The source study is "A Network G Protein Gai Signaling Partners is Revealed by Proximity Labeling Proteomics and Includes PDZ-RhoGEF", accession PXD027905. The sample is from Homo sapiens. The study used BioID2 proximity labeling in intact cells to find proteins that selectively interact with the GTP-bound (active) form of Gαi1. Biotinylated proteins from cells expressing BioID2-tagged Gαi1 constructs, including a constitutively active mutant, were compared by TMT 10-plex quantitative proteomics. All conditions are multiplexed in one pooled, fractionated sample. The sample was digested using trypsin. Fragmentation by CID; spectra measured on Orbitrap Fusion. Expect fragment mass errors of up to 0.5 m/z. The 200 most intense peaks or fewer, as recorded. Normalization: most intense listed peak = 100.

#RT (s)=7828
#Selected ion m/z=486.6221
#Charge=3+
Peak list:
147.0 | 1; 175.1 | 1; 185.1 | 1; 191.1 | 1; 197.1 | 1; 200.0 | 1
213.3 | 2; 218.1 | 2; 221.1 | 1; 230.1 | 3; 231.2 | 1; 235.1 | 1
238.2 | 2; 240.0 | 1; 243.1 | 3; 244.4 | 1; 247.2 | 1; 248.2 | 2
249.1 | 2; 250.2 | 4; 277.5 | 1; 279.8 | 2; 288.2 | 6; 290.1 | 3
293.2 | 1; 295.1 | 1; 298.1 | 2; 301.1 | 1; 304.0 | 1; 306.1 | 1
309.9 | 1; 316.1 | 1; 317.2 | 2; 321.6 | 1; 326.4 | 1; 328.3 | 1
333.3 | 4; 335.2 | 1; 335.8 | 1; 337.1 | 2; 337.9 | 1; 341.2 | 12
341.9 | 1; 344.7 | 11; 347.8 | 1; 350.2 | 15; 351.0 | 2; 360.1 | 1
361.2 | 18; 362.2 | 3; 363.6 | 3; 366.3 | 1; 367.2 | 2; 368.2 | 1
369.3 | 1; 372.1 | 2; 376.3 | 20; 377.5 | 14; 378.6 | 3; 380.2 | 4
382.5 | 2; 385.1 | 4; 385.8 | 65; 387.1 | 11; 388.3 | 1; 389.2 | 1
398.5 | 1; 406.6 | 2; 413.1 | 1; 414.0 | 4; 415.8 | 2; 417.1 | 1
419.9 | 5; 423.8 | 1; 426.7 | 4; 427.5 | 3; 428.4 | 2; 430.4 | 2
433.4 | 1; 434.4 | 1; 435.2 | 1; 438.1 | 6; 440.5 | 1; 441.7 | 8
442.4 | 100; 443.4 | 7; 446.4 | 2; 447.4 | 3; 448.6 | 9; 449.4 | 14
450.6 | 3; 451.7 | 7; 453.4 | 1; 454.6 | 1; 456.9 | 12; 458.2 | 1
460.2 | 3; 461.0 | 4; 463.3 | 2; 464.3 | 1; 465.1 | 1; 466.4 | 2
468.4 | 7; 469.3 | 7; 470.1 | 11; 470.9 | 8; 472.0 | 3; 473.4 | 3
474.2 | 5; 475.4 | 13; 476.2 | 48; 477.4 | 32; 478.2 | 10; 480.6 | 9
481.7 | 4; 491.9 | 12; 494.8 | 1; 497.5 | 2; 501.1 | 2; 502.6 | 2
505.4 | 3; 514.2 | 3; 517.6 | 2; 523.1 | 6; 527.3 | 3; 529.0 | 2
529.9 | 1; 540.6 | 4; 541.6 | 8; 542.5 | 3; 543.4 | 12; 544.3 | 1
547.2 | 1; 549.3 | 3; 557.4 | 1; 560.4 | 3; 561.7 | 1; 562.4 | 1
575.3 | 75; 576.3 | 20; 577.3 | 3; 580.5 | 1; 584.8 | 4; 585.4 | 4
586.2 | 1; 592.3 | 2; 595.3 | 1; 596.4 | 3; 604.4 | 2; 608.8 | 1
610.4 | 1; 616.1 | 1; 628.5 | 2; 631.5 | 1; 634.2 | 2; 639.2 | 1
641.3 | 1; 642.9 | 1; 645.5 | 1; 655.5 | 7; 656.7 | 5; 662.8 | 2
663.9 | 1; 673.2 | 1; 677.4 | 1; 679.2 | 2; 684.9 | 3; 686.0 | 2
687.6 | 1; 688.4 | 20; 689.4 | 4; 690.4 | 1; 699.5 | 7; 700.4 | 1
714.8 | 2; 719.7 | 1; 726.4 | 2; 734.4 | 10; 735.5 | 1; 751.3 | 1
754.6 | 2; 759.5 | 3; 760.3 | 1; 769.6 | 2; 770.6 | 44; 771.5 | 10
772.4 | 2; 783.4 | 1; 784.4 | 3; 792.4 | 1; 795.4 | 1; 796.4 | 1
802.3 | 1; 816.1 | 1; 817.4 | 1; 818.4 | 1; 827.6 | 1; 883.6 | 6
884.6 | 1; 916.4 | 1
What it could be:
1. [+229.1629]-AILTAAIVDADR - confident
Calculated monoisotopic mass: 1456.8452 Da | Precursor mass error: -0.5 ppm | Matched intensity: 46% | Cleavages seen: 7 of 11 | Protein match: Serine/threonine-protein kinase MRCK beta (CDC42BPB, Q9Y5S2) | Position in protein: 1242-1253 | Species: Homo sapiens | Neutral mass: 1456.844 Da | Order taken from the database: A1-L3, T4-A5, D11-R12
Peak identities: y_2 = 290.1 | y_3 = 361.2 | y_4 = 476.2 | y_5 = 575.3 | y_6 = 688.4 | y_6²⁺ = 344.7 | y_7 = 759.5 | y_7²⁺ = 380.2 | b_3 = 527.3 | b_5 = 699.5 | b_6 = 770.6 | b_6²⁺ = 385.8 | b_7 = 883.6 | b_7²⁺ = 442.4 | b_8²⁺ = 491.9 | precursor-H2O³⁺ = 480.6 | y_3 M+1 = 362.2 | y_5 M+1 = 576.3 | y_6 M+1 = 689.4 | b_5 M+1 = 700.4 | y_7 M+1 = 760.3 | b_6 M+1 = 771.5 | b_7 M+1 = 884.6